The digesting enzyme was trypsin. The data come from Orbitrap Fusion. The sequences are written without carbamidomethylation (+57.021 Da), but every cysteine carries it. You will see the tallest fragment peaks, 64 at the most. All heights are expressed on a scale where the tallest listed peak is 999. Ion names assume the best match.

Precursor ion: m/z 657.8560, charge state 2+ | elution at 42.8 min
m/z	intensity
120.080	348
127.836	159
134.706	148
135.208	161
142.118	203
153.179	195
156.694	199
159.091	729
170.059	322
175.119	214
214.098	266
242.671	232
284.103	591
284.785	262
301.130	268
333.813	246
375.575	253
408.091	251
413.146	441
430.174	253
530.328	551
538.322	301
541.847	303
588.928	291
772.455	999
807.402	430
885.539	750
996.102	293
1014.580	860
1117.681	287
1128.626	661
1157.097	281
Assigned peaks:
- y1 +R, 175.119
- y4 +LLE, 530.328
- y6 +LE, 772.455
- y7 +L, 885.539
- y8 +E, 1014.580
- y9 +N, 1128.626
- b2 +WN, 301.130
- b3 +E, 430.174
- b2-NH3, 284.103
- b3-NH3, 413.146
- imm W, 159.091
First choice: WNELLELLER
Assignment confidence: 99%
Mods: none
Molecular formula: C60H95N15O18
Precursor error: -0.4 ppm
Cleavages seen: 6 of 9
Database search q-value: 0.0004
Neutral mass: 1313.697 Da
Residues the ladder does not order: L5-E6, L7-E9